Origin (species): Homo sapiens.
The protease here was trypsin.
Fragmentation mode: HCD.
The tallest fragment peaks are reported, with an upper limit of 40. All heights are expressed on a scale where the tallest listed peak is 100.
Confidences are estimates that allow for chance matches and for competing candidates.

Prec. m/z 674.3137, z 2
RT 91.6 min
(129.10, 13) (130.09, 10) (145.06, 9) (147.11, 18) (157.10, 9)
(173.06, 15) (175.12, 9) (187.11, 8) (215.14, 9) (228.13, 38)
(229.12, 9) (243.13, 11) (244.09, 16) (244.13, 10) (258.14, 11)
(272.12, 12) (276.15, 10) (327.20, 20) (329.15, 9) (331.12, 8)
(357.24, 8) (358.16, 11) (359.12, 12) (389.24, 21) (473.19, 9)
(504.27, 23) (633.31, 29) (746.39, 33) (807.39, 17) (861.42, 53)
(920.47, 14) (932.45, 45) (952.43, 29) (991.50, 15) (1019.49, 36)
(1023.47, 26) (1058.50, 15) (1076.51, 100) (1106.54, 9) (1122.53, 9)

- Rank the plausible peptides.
  #1 GDVGSADIQ[Deamidated]DLEK | near certain, 99%

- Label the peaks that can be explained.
  129.10 y1-H2O
130.09 y1-NH3
145.06 a2
147.11 y1
157.10 int VG
173.06 b2
215.14 int IQ[Deamidated]-CO
229.12 int DI
243.13 int IQ[Deamidated]
244.13 a3
258.14 y2-H2O
272.12 b3
276.15 y2
329.15 b4
331.12 int GSAD
358.16 int DIQ[Deamidated]
389.24 y3
473.19 int DIQ[Deamidated]D
504.27 y4
633.31 y5
746.39 y6
861.42 y7
932.45 y8
1019.49 y9
1058.50 y10-H2O
1076.51 y10

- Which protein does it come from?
  Signal recognition particle receptor subunit beta (SRPRB, Q9Y5M8), residues 253 to 265.

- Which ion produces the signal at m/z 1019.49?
  Peak m/z 1019.49 -> y9: the last 9 residues (SADIQDLEK), charge 1+.

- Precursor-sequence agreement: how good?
  Compared with the calculated m/z (674.3174), the error amounts to -5.4 ppm.